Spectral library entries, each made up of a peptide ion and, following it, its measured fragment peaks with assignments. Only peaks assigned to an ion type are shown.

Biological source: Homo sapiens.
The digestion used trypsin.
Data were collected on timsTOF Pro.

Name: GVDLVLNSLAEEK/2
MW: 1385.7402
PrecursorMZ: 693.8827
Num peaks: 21
272.126 17 b3
327.204 4 int(VLN)
328.187 7 int(VDL)
357.216 8 a4
385.210 25 b4
387.192 4 y3-H2O
405.198 4 y3
456.283 10 a5
476.238 14 y4
484.277 5 b5
589.320 9 y5
658.350 4 y6-H2O
676.355 19 y6
773.370 4 y7-NH3
790.393 55 y7
798.436 3 b8
885.464 3 y8-H2O
903.478 100 y8
1002.546 45 y9
1115.637 14 y10
1230.654 14 y11
Confidence in the match: high, 99%

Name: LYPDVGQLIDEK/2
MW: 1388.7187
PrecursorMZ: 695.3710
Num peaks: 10
276.153 11 y2
312.156 5 int(PDV)
610.320 5 int(PDVGQL)
617.352 7 y5
745.411 3 y6
802.430 20 y7
901.502 18 y8
1016.520 15 y9
1113.580 100 y10
1276.646 15 y11
Confidence in the match: high, 99%